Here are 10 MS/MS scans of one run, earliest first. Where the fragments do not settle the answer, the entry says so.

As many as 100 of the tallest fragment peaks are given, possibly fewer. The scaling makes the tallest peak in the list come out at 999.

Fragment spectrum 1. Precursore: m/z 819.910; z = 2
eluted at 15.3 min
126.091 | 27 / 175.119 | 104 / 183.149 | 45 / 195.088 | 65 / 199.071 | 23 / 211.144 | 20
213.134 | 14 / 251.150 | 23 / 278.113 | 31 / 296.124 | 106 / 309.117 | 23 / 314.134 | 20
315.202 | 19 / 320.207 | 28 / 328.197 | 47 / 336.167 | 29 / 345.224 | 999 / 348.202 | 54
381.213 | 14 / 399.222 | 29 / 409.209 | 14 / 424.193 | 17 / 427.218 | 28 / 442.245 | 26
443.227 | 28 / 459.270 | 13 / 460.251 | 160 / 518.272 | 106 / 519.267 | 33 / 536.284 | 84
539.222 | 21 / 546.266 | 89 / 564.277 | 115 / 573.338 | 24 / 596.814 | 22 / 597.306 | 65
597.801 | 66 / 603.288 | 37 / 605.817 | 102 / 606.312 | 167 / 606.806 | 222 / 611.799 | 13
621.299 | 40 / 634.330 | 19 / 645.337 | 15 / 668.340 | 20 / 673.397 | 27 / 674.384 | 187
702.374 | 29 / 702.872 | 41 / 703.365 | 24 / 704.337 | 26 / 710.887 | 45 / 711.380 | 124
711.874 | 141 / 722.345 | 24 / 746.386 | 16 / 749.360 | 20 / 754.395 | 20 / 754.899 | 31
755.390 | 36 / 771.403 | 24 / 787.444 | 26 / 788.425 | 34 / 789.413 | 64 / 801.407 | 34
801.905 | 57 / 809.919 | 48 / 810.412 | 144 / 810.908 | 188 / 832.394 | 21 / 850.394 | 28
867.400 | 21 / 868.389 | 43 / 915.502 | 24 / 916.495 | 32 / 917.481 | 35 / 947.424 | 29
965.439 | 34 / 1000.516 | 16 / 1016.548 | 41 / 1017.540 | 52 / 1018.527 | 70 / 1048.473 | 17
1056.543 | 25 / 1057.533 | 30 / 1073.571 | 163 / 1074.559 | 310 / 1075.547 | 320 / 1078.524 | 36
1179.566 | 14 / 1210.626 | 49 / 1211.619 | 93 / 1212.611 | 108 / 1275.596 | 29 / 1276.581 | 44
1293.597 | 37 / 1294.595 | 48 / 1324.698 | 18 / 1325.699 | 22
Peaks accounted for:
mz,ion
175.12,y1+
195.09,b2+
519.27,b5+
546.27,y4-NH3+
603.29,y5-NH3+
810.41,precursor-H2O++
810.91,precursor-H2O++ iso1
Peptide candidates:
#1 GHQVPSQINGGYQPR via the M+1 peak | 0.15
#2 GHQVPSQINGGYQ(deam)PR | 0.15
#3 RPEVGSSRGRDHER via the M+1 peak | 0.05
#4 anything else | 0.65

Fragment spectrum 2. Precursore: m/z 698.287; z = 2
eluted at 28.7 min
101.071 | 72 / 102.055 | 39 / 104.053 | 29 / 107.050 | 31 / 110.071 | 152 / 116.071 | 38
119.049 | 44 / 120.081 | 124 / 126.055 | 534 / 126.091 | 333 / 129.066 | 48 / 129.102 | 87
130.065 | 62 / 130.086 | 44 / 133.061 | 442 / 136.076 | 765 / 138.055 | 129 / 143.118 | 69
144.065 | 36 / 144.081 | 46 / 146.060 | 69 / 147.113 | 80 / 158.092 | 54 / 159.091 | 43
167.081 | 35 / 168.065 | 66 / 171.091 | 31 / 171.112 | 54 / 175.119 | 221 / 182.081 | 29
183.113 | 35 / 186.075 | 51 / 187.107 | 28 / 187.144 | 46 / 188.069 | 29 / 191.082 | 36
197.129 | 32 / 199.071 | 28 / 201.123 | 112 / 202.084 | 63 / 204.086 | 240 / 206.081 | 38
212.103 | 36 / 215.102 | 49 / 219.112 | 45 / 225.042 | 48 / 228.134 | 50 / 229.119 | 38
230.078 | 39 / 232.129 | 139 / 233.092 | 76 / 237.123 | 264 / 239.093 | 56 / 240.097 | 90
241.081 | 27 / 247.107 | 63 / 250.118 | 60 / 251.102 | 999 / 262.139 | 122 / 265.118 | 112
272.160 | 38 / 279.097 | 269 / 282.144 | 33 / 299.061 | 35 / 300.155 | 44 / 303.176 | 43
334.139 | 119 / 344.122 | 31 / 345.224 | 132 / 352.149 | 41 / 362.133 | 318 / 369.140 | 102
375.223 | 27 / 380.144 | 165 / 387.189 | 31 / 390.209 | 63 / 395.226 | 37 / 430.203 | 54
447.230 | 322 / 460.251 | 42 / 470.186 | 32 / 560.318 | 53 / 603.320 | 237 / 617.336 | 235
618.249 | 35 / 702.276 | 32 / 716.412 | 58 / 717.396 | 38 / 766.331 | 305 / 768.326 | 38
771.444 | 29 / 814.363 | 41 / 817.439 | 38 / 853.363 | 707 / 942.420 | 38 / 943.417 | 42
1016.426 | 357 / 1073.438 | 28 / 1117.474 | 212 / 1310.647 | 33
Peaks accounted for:
mz,ion
175.12,y1+
303.18,y3+
390.21,y4+
447.23,y5+
560.32,y6+
617.34,y7+
766.33,y8+
853.36,y9+
1016.43,y10+
1117.47,y11+
279.10,b2+
380.14,b3+
158.09,y1-NH3+
430.20,y5-NH3+
362.13,b3-H2O+
251.10,a2+
352.15,a3+
101.07,internal GA-CO
129.07,internal GA
143.12,internal GI-CO
171.11,internal GI
228.13,internal GIG
237.12,internal YT-CO
247.11,internal YT-H2O
265.12,internal YT
136.08,imm Y
Peptide candidates:
#1 DYTYSC[+45.9877]GIGSGAR | 0.90

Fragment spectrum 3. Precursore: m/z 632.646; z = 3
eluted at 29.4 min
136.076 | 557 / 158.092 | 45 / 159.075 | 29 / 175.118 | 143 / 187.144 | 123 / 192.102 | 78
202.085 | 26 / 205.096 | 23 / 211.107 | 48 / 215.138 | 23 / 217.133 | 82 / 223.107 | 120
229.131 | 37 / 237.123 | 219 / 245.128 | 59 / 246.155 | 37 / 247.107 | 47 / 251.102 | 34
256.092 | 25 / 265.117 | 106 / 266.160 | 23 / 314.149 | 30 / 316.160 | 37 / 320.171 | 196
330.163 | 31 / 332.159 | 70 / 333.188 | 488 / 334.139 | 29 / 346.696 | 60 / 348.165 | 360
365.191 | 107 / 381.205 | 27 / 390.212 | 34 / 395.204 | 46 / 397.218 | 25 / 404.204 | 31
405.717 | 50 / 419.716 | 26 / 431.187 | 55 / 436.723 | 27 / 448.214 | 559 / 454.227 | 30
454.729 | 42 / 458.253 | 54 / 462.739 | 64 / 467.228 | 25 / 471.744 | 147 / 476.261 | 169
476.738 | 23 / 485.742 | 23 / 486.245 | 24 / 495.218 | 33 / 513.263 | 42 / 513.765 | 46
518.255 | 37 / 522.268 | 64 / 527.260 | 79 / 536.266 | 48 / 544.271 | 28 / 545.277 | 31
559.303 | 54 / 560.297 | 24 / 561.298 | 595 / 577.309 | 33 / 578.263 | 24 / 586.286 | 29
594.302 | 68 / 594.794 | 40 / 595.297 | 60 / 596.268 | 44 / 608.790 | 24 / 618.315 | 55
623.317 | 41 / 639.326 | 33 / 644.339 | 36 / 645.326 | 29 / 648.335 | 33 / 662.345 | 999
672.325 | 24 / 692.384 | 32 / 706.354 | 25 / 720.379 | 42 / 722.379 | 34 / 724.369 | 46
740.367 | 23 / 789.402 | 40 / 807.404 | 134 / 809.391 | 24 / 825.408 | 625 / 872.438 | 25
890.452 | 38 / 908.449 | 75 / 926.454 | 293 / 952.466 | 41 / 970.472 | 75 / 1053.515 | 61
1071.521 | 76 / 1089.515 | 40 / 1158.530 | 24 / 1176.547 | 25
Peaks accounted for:
mz,ion
175.12,y1+
246.16,y2+
333.19,y3+
448.21,y4+
561.30,y5+
662.35,y6+
825.41,y7+
926.45,y8+
1089.52,y9+
1176.55,y10+
211.11,b2+
348.17,b3+
476.26,b4+
720.38,b6+
970.47,b8+
485.74,b8++
1071.52,b9+
536.27,b9++
158.09,y1-NH3+
229.13,y2-NH3+
316.16,y3-NH3+
431.19,y4-NH3+
544.27,y5-NH3+
644.34,y6-H2O+
908.45,y8-H2O+
454.73,y8-H2O++
1158.53,y10-H2O+
458.25,b4-H2O+
789.40,b7-H2O+
395.20,b7-H2O++
952.47,b8-H2O+
476.74,b8-H2O++
1053.52,b9-H2O+
527.26,b9-H2O++
608.79,b10-H2O++
320.17,a3+
692.38,a6+
159.08,internal SA
187.14,internal TI-CO
215.14,internal TI
217.13,internal PF-CO
223.11,internal SY-CO
237.12,internal YT-CO
245.13,internal PF
247.11,internal YT-H2O
251.10,internal SY
265.12,internal YT
266.16,internal HK
314.15,internal PFS-H2O
330.16,internal TID
332.16,internal PFS
495.22,internal PFSY
596.27,internal PFSYT
136.08,imm Y
486.25,b8++ iso1
Peptide candidates:
#1 LN(-nh3)HKPFSYTYTIDSAR | 0.45
#2 anything else | 0.55

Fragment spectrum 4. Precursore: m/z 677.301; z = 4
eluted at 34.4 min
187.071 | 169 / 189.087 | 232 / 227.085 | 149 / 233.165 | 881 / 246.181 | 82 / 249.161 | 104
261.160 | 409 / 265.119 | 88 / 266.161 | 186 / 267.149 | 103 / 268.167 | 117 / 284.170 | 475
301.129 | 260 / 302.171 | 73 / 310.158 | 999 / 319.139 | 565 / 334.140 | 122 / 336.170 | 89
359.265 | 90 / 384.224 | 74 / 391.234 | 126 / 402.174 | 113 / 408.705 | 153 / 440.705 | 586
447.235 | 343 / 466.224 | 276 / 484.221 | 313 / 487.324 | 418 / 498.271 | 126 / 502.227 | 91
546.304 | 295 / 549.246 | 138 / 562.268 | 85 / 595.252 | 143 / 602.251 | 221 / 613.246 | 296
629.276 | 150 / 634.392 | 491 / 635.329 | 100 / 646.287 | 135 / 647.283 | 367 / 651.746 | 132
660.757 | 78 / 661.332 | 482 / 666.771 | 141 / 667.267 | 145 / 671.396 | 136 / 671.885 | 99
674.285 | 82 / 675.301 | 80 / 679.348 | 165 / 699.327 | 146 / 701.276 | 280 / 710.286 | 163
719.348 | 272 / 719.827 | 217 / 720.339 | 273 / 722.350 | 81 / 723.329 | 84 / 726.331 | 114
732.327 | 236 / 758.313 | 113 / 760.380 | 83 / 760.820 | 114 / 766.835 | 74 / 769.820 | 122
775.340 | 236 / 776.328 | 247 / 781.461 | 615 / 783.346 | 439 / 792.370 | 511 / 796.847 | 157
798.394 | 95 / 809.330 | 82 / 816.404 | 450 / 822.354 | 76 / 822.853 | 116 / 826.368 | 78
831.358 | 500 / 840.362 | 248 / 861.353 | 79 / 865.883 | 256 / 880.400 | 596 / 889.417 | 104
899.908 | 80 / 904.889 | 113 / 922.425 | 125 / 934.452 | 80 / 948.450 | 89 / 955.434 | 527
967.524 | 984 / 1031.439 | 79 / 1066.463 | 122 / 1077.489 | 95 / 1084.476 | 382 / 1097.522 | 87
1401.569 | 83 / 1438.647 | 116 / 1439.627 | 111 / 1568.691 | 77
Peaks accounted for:
mz,ion
319.14,y2+
613.25,y4+
726.33,y5+
783.35,y6+
880.40,y7+
440.71,y7++
261.16,b2+
934.45,b8+
1097.52,b9+
732.33,b13++
796.85,b14++
840.36,b15++
301.13,y2-H2O+
402.17,y3-CH4SO+
549.25,y4-CH4SO+
719.35,y6-CH4SO+
816.40,y7-CH4SO+
408.71,y7-CH4SO++
831.36,b15-H2O++
904.89,b16-H2O++
233.17,a2+
268.17,internal PGL
562.27,internal PGLFM(ox)
699.33,internal PGLFM(ox)H
Peptide candidates:
#1 FIVNEGHHYGHGDESFPGLFM(ox)HY | 0.99
Cleavage: one end was not made by the enzyme

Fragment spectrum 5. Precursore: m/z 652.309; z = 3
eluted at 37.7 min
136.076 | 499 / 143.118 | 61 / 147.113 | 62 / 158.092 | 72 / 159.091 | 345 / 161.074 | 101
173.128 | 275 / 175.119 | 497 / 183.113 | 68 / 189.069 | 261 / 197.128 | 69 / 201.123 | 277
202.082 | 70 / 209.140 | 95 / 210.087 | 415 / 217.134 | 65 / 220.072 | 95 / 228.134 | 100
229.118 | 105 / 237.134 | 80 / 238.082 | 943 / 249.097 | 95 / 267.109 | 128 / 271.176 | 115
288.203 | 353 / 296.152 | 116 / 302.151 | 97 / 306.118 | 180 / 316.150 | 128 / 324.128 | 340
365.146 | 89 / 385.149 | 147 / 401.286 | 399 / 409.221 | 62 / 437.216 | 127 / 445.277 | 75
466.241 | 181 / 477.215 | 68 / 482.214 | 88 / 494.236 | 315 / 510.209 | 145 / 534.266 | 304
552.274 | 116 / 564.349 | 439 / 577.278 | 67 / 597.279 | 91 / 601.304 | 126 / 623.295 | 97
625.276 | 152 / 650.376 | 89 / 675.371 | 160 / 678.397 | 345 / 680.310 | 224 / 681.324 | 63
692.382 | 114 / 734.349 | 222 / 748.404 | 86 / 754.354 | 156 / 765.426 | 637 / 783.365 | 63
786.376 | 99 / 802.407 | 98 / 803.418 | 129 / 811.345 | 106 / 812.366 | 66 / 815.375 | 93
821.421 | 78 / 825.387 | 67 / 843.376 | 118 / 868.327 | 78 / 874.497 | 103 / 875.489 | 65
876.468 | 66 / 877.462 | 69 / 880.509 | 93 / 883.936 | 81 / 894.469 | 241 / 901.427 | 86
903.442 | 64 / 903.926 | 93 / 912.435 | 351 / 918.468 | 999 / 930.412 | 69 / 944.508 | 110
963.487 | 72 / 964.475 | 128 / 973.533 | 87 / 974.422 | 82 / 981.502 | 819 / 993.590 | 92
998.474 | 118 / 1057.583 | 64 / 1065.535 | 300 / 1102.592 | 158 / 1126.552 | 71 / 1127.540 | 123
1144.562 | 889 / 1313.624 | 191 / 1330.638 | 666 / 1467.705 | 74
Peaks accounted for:
mz,ion
175.12,y1+
288.20,y2+
401.29,y3+
564.35,y4+
678.40,y5+
765.43,y6+
894.47,y7+
981.50,y8+
1144.56,y9+
1330.64,y10+
1467.71,y11+
734.35,y11++
883.94,y14++
912.44,y15++
189.07,b2+
302.15,b3+
625.28,b6+
811.35,b7+
974.42,b8+
158.09,y1-NH3+
271.18,y2-NH3+
748.40,y6-NH3+
876.47,y7-H2O+
963.49,y8-H2O+
964.48,y8-NH3+
1126.55,y9-H2O+
1127.54,y9-NH3+
1313.62,y10-NH3+
903.44,y15-H2O++
903.93,y15-NH3++
161.07,a2+
597.28,a6+
783.37,a7+
202.08,internal SN
228.13,internal GLG
249.10,internal EH-H2O
267.11,internal EH
306.12,internal GEH-H2O
324.13,internal GEH
365.15,internal SNY
437.22,internal LGEH
510.21,internal GEHW
136.08,imm Y
159.09,imm W
Peptide candidates:
#1 MGLGEHWYSESNYILR | 0.99
Cleavage: one end was not made by the enzyme

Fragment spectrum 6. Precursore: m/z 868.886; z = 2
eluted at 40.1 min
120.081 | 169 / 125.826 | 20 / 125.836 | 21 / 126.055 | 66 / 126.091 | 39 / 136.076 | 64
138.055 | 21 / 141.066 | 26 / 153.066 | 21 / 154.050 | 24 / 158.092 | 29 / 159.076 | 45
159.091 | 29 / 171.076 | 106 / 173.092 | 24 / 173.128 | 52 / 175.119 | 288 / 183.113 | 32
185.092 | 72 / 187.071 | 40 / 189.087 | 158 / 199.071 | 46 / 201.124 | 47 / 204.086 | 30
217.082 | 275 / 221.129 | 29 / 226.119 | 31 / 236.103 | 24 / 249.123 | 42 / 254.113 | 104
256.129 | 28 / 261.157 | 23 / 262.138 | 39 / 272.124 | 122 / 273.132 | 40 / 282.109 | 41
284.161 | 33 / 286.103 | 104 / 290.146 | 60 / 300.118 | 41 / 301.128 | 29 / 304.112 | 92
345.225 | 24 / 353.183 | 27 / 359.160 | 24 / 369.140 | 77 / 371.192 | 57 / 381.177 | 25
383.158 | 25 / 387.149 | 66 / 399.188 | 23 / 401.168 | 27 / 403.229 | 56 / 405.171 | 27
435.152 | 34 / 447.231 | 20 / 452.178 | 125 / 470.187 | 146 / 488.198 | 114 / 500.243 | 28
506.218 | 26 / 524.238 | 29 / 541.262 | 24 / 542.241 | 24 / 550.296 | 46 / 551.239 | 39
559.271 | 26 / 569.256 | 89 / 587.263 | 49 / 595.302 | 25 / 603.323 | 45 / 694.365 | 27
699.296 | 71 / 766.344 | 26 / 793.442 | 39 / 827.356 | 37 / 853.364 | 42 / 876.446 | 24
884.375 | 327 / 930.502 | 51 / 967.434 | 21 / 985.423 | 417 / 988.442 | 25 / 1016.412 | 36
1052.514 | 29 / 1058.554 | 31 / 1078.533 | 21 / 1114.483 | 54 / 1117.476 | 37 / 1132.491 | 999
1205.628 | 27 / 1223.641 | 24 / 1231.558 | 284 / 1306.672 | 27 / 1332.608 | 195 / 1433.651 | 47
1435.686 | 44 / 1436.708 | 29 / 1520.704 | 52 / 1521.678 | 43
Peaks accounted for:
mz,ion
175.12,y1+
290.15,y2+
403.23,y3+
550.30,y4+
699.30,y5+
827.36,y6+
884.38,y7+
985.42,y8+
1132.49,y9+
1231.56,y10+
1332.61,y11+
1433.65,y12+
217.08,b2+
304.11,b3+
158.09,y1-NH3+
1114.48,y9-H2O+
199.07,b2-H2O+
286.10,b3-H2O+
387.15,b4-H2O+
488.20,b5-H2O+
587.26,b6-H2O+
189.09,a2+
141.07,internal TG-H2O
159.08,internal TG
173.13,internal TV-CO
183.11,internal TV-H2O
201.12,internal TV
221.13,internal FT-CO
249.12,internal FT
120.08,imm F
Peptide candidates:
#1 SESTTVFTGQC[+45.9877]FIDR | 0.90

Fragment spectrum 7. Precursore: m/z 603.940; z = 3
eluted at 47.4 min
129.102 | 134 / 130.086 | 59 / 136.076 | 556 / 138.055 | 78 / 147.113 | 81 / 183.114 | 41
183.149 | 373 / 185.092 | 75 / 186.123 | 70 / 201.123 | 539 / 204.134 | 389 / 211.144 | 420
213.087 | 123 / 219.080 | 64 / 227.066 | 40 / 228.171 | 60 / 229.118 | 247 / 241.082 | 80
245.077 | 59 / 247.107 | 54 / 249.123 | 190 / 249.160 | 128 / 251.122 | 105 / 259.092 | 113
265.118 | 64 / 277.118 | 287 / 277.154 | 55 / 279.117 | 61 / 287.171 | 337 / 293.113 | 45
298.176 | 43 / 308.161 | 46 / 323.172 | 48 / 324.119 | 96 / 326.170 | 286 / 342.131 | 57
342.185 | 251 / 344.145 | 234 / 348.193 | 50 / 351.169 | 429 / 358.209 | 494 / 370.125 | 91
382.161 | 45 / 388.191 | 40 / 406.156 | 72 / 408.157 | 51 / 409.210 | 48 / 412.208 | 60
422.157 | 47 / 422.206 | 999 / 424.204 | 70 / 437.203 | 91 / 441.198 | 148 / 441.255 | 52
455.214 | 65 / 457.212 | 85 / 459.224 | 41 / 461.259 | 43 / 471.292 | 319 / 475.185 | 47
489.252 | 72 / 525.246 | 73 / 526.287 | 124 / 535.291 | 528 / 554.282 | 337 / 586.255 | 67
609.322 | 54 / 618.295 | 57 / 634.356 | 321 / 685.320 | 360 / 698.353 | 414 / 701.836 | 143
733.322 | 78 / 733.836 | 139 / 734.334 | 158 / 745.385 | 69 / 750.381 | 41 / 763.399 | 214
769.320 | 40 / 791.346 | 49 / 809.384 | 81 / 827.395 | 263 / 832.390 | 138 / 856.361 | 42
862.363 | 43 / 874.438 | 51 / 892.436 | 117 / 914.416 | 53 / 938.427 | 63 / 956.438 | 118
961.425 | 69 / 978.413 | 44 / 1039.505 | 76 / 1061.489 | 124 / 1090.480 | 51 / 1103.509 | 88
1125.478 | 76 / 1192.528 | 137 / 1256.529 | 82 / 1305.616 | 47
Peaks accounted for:
mz,ion
147.11,y1+
204.13,y2+
351.17,y3+
422.21,y4+
535.29,y5+
698.35,y6+
827.40,y7+
978.41,y8+
1256.53,y10+
733.84,y12++
791.35,y13++
229.12,b2+
344.15,b3+
441.20,b4+
554.28,b5+
685.32,b6+
832.39,b7+
129.10,y1-H2O+
130.09,y1-NH3+
186.12,y2-H2O+
287.17,y3-CH4SO+
358.21,y4-CH4SO+
471.29,y5-CH4SO+
634.36,y6-CH4SO+
763.40,y7-CH4SO+
809.38,y7-H2O+
914.42,y8-CH4SO+
1061.49,y9-CH4SO+
1192.53,y10-CH4SO+
1305.62,y11-CH4SO+
701.84,y12-CH4SO++
201.12,a2+
526.29,a5+
183.15,internal PL-CO
185.09,internal DP-CO
211.14,internal PL
213.09,internal DP
219.08,internal AM(ox)
227.07,internal ED-H2O
245.08,internal ED
249.16,internal YI-CO
251.12,internal MF-CO
265.12,internal EY-CO
277.15,internal YI
279.12,internal MF
293.11,internal EY
324.12,internal EDP-H2O
326.17,internal DPL
342.13,internal EDP
342.19,internal PLM
348.19,internal YIA
455.21,internal EDPL
457.21,internal DPLM
489.25,internal PLMF
769.32,internal PLMFE(na)E
136.08,imm Y
734.33,y12++ iso1
Peptide candidates:
#1 VEDPLMFEEYIAM(ox)GK plus a sodium ion in place of a proton (+21.982 Da), site not determined | 0.90

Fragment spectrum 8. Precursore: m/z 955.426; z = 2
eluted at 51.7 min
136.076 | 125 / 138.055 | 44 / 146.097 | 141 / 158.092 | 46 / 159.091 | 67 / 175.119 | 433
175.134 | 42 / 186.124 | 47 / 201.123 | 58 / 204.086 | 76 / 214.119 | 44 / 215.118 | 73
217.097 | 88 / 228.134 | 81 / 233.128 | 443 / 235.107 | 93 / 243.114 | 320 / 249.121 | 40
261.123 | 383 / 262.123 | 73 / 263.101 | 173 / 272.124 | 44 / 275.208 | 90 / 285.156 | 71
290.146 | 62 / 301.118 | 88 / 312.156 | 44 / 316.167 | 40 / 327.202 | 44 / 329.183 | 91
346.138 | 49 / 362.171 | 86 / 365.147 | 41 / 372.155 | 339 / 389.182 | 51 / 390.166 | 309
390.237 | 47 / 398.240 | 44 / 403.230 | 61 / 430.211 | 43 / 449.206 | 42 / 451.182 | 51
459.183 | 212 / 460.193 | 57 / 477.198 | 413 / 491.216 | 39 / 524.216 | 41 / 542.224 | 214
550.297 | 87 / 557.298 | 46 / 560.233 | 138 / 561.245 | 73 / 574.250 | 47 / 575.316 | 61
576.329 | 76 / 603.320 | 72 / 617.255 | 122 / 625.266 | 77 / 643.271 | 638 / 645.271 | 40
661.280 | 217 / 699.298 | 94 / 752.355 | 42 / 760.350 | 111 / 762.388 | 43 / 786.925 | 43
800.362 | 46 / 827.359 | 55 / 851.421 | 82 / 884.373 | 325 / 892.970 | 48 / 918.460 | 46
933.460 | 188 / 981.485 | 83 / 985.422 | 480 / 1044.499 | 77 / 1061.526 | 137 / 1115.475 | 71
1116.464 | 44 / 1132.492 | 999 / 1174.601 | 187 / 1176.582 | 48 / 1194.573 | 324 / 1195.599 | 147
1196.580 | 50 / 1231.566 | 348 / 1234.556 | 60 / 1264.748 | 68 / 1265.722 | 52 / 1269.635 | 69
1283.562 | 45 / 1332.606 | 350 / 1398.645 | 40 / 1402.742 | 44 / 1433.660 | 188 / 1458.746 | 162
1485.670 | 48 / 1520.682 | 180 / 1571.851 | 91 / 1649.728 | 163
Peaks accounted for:
mz,ion
175.12,y1+
290.15,y2+
403.23,y3+
550.30,y4+
699.30,y5+
827.36,y6+
884.37,y7+
985.42,y8+
1132.49,y9+
1231.57,y10+
1332.61,y11+
1433.66,y12+
1520.68,y13+
1649.73,y14+
261.12,b2+
390.17,b3+
477.20,b4+
158.09,y1-NH3+
1115.48,y9-NH3+
243.11,b2-H2O+
372.16,b3-H2O+
459.18,b4-H2O+
560.23,b5-H2O+
661.28,b6-H2O+
760.35,b7-H2O+
146.10,a1+
233.13,a2+
362.17,a3+
449.21,a4+
201.12,internal TV
249.12,internal FT
Peptide candidates:
#1 [+26.0157]-FSESTTVFTGQC[+45.9877]FIDR | 0.35
#2 anything else | 0.65

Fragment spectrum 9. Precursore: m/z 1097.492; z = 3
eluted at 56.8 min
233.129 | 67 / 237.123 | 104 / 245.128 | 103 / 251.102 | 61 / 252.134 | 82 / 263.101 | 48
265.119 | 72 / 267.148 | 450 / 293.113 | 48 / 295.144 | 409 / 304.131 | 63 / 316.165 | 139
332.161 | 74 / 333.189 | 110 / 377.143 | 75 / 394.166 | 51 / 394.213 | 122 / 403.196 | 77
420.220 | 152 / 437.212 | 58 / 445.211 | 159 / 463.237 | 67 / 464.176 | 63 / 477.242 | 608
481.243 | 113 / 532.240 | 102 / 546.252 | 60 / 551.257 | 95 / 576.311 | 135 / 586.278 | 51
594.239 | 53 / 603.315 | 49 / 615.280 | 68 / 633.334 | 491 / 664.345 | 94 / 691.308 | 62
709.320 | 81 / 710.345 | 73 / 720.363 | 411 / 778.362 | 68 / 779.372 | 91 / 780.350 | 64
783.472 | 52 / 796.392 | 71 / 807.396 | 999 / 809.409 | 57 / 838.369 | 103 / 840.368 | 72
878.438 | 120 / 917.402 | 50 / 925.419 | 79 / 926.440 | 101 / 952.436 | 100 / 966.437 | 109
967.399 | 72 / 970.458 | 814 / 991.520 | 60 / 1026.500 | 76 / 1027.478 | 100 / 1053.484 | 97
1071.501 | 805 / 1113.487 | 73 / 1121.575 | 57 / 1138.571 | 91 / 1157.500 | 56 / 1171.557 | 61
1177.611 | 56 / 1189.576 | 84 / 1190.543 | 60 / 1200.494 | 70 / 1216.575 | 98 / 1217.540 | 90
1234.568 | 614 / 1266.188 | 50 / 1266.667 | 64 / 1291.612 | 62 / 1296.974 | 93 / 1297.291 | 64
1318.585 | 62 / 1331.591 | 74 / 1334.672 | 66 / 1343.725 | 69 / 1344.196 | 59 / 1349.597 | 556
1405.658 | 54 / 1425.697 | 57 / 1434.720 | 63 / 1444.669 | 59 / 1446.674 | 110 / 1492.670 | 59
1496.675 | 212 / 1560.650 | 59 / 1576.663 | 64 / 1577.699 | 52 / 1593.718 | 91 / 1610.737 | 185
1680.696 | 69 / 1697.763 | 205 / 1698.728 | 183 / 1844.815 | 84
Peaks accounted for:
mz,ion
333.19,y3+
420.22,y4+
477.24,y5+
576.31,y6+
633.33,y7+
720.36,y8+
807.40,y9+
970.46,y10+
1071.50,y11+
1234.57,y12+
1349.60,y13+
1496.68,y14+
1610.74,y15+
1697.76,y16+
1844.82,y17+
295.14,b2+
394.21,b3+
481.24,b4+
796.39,b7+
1026.50,b9+
1189.58,b10+
1318.59,b11+
1446.67,b12+
1593.72,b13+
316.17,y3-NH3+
403.20,y4-NH3+
952.44,y10-H2O+
1053.48,y11-H2O+
1216.58,y12-H2O+
1217.54,y12-NH3+
1331.59,y13-H2O+
1680.70,y16-NH3+
840.37,y16-H2O++
463.24,b4-H2O+
1171.56,b10-H2O+
267.15,a2+
237.12,internal TY-CO
245.13,internal PF
251.10,internal YS
263.10,internal FD
265.12,internal TY
293.11,internal YE
332.16,internal SPF
377.14,internal NFD
445.21,internal PFAE
464.18,internal SNFD
546.25,internal PFAET
709.32,internal PFAETY
Peptide candidates:
#1 FFVSPFAETYEQFSNFDYTYSSGVGSGTR | 0.99
Cleavage: one end was not made by the enzyme

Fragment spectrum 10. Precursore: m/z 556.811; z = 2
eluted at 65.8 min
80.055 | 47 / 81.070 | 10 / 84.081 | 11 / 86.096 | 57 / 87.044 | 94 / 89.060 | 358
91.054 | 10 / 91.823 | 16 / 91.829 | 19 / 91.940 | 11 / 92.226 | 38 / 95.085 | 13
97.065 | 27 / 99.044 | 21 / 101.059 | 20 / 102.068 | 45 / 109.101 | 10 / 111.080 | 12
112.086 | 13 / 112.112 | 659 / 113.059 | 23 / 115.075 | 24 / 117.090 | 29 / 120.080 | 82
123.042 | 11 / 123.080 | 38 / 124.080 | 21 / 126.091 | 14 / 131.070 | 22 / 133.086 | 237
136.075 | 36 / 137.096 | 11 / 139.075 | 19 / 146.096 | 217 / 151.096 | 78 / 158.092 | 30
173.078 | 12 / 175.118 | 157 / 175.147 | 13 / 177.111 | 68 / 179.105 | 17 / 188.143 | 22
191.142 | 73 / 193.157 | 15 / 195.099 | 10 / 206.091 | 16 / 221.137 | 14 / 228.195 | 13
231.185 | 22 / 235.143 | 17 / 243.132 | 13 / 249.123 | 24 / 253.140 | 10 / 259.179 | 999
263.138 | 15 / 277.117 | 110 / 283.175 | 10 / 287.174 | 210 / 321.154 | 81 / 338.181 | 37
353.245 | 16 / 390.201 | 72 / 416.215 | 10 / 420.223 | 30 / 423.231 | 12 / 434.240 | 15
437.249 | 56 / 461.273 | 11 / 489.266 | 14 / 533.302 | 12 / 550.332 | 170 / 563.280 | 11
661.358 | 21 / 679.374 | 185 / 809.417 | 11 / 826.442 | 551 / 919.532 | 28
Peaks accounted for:
mz,ion
175.12,y1+
338.18,y2+
437.25,y3+
550.33,y4+
679.37,y5+
826.44,y6+
287.17,b2+
434.24,b3+
563.28,b4+
158.09,y1-NH3+
321.15,y2-NH3+
420.22,y3-NH3+
533.30,y4-NH3+
661.36,y5-H2O+
809.42,y6-NH3+
146.10,a1+
259.18,a2+
235.14,internal VY-CO
243.13,internal EI
249.12,internal FE-CO
263.14,internal VY
277.12,internal FE
390.20,internal LFE
489.27,internal FEIV
86.10,imm L/I
112.09,imm R-NH3
120.08,imm F
136.08,imm Y
Peptide candidates:
#1 (+26)-FLFEIVYR | 0.85
#2 anything else | 0.15

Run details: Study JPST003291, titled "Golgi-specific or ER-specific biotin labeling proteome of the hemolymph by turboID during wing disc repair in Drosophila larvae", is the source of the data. This sample is of Drosophila melanogaster origin. Recorded for this sample: material: larval hemolymph; genotype: fat body Mgat2-V5-TurboID (Golgi-targeted); treatment: wing disc ablation. Proteins were digested with trypsin. MS2 spectra: HCD, acquired on Q Exactive.